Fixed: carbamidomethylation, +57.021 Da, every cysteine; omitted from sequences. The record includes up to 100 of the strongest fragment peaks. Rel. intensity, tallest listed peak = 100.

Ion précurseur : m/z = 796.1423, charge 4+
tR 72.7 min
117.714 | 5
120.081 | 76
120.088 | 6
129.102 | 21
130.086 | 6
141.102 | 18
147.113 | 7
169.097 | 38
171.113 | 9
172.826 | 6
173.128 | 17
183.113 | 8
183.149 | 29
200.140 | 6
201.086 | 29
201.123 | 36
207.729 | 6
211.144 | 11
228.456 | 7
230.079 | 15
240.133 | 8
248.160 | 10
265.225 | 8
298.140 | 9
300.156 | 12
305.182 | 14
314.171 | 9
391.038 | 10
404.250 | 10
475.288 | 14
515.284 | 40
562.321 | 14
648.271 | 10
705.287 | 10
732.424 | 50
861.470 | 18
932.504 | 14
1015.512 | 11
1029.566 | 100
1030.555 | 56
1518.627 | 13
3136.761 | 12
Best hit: NDDEDAKEEFFSLVTVAEIPAEGLSGLGTK 90%
Calculated mass: 3180.5350 Da | Intensity explained: 76% | Neutral mass: 3180.540 Da
Interpreted peaks: 147.113 [y1], 248.160 [y2], 305.182 [y3], 475.288 [y5], 562.321 [y6], 732.424 [y8], 861.470 [y9], 932.504 [y10], 1029.566 [y11], 515.284 [y11++], 230.079 [b2], 129.102 [y1-H2O], 130.086 [y1-NH3], 201.123 [y4-NH3++], 705.287 [b12-H2O++], 141.102 [internal PA-CO], 169.097 [internal PA], 171.113 [internal VA], 183.149 [internal IP-CO], 200.140 [internal AK], 201.086 [internal AE], 211.144 [internal IP], 298.140 [internal PAE], 300.156 [internal VAE], 314.171 [internal AEI], 120.081 [F immonium]

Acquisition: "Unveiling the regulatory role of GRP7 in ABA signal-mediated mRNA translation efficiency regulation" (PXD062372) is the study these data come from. Sample source (organism): Arabidopsis thaliana. The sample: material: seedlings, 3 days old; strain: Col-0; genotype: pACTIN2::FLAG-eL18y transgenic; extract: anti-FLAG immunoprecipitate; method: in-gel digest, nanoLC-MS/MS Q Exactive. The enzyme used for digestion was trypsin. Frag. method: HCD.